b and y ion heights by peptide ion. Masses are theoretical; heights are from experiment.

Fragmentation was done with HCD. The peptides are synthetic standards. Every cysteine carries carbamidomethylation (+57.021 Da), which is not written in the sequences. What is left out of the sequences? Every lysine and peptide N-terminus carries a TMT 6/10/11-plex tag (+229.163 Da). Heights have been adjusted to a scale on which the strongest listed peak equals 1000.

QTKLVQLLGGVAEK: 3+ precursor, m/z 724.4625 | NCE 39
* 358.229/60 = b1
* 376.276/220 = y1
* 408.771/110 = b3 2+
* 459.276/20 = b2
* 465.313/270 = b4 2+
* 505.318/140 = y2
* 514.847/380 = b5 2+
* 576.355/270 = y3
* 578.876/1000 = b6 2+
* 635.418/550 = b7 2+
* 675.424/60 = y4
* 691.960/210 = b8 2+
* 720.471/110 = b9 2+
* 732.445/120 = y5
* 748.982/130 = b10 2+
* 789.467/390 = y6
* 798.516/60 = b11 2+
* 816.534/20 = b3
* 834.035/20 = b12 2+
* 857.056/10 = y12 2+
* 898.556/20 = b13 2+
* 902.551/160 = y7
* 907.579/30 = y13 2+
* 929.618/30 = b4
* 1015.635/50 = y8
* 1028.687/30 = b5
* 1143.693/40 = y9
* 1156.745/20 = b6
* 1242.762/20 = y10
* 1269.829/10 = b7

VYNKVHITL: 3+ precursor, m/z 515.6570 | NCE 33
* 132.102/20 = y1
* 233.150/140 = y2
* 329.239/20 = b1
* 346.234/10 = y3
* 482.305/260 = b4 2+
* 483.293/30 = y4
* 492.302/20 = b2
* 531.839/1000 = b5 2+
* 582.361/20 = y5
* 600.369/560 = b6 2+
* 656.911/40 = b7 2+

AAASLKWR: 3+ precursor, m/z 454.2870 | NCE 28
* 175.119/480 = y1
* 301.207/110 = b1
* 359.732/10 = y3 2+
* 361.198/60 = y2
* 372.244/120 = b2
* 416.274/30 = y4 2+
* 443.282/180 = b3
* 459.790/30 = y5 2+
* 495.308/40 = y6 2+
* 500.831/1000 = b6 2+
* 530.314/270 = b4
* 530.827/140 = y7 2+
* 593.871/330 = b7 2+
* 643.398/60 = b5
* 718.456/20 = y3
* 918.572/30 = y5
* 989.609/30 = y6
* 1060.646/30 = y7

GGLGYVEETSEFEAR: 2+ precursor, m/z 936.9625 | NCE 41
* 175.119/890 = y1
* 246.156/910 = y2
* 287.192/270 = b1
* 344.213/500 = b2
* 375.199/90 = y3
* 457.297/340 = b3
* 514.319/710 = b4
* 522.267/360 = y4
* 651.310/70 = y5
* 677.382/1000 = b5
* 776.450/490 = b6
* 839.389/220 = y7
* 905.493/400 = b7
* 968.432/140 = y8
* 1034.536/210 = b8
* 1097.475/90 = y9
* 1135.583/80 = b9
* 1196.543/80 = y10
* 1222.615/40 = b10
* 1351.658/40 = b11
* 1359.606/30 = y11
* 1416.628/80 = y12
* 1529.712/10 = y13
* 1586.733/20 = y14

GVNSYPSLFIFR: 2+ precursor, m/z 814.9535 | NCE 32
* 175.119/780 = y1
* 287.192/400 = b1
* 322.187/140 = y2
* 386.260/540 = b2
* 435.271/90 = y3
* 500.303/370 = b3
* 582.340/100 = y4
* 587.335/460 = b4
* 750.398/1000 = b5
* 782.456/50 = y6
* 847.451/20 = b6
* 879.509/740 = y7
* 934.483/210 = b7
* 1042.572/190 = y8
* 1047.567/370 = b8
* 1129.604/210 = y9
* 1194.636/360 = b9
* 1243.647/390 = y10
* 1307.720/180 = b10
* 1342.715/100 = y11
* 1454.788/160 = b11

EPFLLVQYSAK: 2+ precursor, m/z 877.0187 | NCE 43
* 359.213/1000 = b1
* 376.276/370 = y1
* 447.313/220 = y2
* 456.266/180 = b2
* 534.345/270 = y3
* 603.334/370 = b3
* 697.408/250 = y4
* 716.418/460 = b4
* 825.467/160 = y5
* 829.502/290 = b5
* 924.535/120 = y6
* 928.570/90 = b6
* 1037.619/60 = y7
* 1056.629/40 = b7
* 1150.703/40 = y8
* 1394.824/40 = y10

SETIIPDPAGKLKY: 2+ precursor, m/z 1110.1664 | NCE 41
* 317.202/140 = b1
* 446.245/400 = b2
* 539.339/110 = y2
* 547.292/1000 = b3
* 617.900/130 = y7 2+
* 652.423/70 = y3
* 660.377/590 = b4
* 723.940/20 = y9 2+
* 773.461/180 = b5
* 985.540/70 = b7
* 1009.681/20 = y4
* 1066.703/60 = y5
* 1137.740/10 = y6
* 1234.792/210 = y7
* 1446.872/40 = y9

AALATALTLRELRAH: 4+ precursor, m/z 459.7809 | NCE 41
* 156.077/170 = y1
* 227.114/50 = y2
* 248.653/10 = y4 2+
* 301.207/320 = b1
* 372.244/1000 = b2
* 383.215/20 = y3
* 391.225/10 = y6 2+
* 447.767/20 = y7 2+
* 485.328/680 = b3
* 496.299/70 = y4
* 498.291/130 = y8 2+
* 537.337/40 = b13 3+
* 554.833/170 = y9 2+
* 556.366/250 = b4
* 590.352/190 = y10 2+
* 625.342/40 = y5
* 640.875/130 = y11 2+
* 657.413/50 = b5
* 676.394/60 = y12 2+
* 727.451/20 = b12 2+
* 728.450/20 = b6